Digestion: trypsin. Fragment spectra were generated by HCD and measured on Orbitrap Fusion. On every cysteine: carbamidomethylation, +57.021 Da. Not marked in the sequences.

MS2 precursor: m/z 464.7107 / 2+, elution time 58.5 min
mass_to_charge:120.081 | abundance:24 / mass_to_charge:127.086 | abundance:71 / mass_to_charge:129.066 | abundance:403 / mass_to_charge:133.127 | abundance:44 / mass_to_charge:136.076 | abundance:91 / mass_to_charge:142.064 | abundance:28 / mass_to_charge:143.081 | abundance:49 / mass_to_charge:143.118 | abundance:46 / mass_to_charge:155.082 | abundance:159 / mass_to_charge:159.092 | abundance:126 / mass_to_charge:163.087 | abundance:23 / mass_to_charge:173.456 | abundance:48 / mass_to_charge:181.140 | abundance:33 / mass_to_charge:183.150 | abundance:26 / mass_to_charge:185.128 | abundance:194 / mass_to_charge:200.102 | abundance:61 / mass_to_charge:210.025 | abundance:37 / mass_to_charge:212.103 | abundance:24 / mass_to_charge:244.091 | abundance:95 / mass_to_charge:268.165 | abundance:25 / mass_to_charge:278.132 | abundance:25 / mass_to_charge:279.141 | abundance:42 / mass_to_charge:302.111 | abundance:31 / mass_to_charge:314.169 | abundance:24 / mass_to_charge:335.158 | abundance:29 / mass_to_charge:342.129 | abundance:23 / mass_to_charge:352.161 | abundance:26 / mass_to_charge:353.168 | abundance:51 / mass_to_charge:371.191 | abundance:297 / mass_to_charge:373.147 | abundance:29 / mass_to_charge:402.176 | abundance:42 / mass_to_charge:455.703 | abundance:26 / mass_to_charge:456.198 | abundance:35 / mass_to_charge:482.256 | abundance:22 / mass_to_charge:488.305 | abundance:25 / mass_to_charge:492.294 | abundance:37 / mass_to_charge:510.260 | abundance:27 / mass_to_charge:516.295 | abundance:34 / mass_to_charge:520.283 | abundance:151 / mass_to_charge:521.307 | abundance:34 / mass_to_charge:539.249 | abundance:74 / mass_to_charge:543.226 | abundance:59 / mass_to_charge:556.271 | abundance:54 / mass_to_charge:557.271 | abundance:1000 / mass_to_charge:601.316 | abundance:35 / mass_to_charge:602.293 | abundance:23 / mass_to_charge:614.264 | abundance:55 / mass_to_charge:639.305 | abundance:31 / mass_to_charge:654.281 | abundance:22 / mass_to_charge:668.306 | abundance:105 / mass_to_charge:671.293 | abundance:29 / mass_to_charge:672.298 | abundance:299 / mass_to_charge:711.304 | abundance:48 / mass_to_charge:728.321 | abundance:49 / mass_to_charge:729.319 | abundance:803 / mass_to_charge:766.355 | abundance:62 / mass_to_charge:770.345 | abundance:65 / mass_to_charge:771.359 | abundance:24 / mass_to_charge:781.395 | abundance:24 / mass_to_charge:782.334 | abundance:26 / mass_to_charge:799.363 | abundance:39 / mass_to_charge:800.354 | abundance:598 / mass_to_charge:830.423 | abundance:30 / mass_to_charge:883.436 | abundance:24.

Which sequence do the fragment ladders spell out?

The precursor ion at m/z 464.7107 carries charge 2+, so its neutral mass is 927.407 Da.

With water plus a proton (19.018) as the starting point, the y ladder from the C-terminus reads:
y1 185.128: +166.110 = R(+10.01)
y2 314.169: +129.041 = E
y3 371.191: +57.022 = G
y4 557.271: +186.080 = W
y5 672.298: +115.027 = D
y6 729.319: +57.021 = G
y7 800.354: +71.035 = A
Subtracting the last y ion from MH+: 128.06 = tentatively Q, or A + G, order unknown

Here is the b series, read from the N-terminus and starting from a proton (1.007):
b ion 129.066: +128.059 = tentatively Q, or A + G, order unknown
b ion 200.102: +71.036 = A

Partial sequence: <128.059>AGDWGER(+10).

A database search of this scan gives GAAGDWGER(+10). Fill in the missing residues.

128.059 Da is GA, whose residues add up to 128.059.
Whole peptide: calculated 927.407 Da, measured 927.407.

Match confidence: 0.99
Annotated peaks: b2 129.066, internal AA 143.081, imm W 159.092, y1 185.128, b3 200.102, internal AGD 244.091, y4^2 279.141, internal DW 302.111, y2 314.169, y3 371.191, prec-H2O^2 455.703, prec-NH3^2 456.198, y4 557.271, y5-H2O 654.281, y5 672.298, y6-H2O 711.304, y6 729.319, y7 800.354